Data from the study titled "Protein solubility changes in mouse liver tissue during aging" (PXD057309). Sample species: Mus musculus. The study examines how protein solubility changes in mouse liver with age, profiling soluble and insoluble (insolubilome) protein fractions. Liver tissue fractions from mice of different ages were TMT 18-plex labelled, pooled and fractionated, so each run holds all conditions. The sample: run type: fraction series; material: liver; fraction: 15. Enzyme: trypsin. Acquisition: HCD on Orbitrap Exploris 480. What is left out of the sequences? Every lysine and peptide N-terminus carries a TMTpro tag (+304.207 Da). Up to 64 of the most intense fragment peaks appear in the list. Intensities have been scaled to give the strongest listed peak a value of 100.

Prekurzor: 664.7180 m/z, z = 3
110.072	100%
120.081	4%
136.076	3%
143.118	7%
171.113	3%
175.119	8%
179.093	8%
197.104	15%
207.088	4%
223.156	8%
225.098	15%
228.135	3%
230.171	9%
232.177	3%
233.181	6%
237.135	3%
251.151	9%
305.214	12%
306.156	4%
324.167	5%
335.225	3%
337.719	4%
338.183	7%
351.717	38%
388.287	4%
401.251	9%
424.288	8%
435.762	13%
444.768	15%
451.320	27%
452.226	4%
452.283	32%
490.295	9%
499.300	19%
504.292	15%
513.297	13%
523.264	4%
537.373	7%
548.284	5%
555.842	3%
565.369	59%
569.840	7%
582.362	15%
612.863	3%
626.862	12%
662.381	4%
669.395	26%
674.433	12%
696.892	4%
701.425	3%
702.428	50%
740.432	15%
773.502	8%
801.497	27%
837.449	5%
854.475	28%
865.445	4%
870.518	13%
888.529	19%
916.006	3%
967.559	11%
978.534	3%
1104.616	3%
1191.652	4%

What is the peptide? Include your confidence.
FIHVSHLNASMK - 99%

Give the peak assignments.
ion	m/z
imm H	110.07
imm F	120.08
internal SH-CO	197.10
internal SH-H2O	207.09
internal IH-CO	223.16
internal SH	225.10
internal LN	228.14
internal HV	237.14
internal IH	251.15
intact tag	305.21
internal HVS-H2O	306.16
internal HVS	324.17
internal SHL	338.18
b3 2+	351.72
b4 2+	401.25
a1	424.29
b5-H2O 2+	435.76
b5 2+	444.77
y1	451.32
internal SHLN	452.23
b1	452.28
b6-H2O 2+	504.29
b6 2+	513.30
a2	537.37
b2	565.37
b7 2+	569.84
y2	582.36
b8 2+	626.86
b9 2+	662.38
y3	669.40
a3	674.43
b10-H2O 2+	696.89
b3	702.43
y4	740.43
a4	773.50
b4	801.50
y5-NH3	837.45
y5	854.48
b5-H2O	870.52
b5	888.53
y6	967.56
y7	1104.62
y8	1191.65

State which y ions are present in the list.
y1, y2, y3, y4, y5, y6, y7 and y8.

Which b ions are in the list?
b1, b2, b3, b4, b5, b6, b7, b8 and b9.

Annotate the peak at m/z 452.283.
m/z 452.283 is labelled b1, which refers to the first residue (F), charge 1+.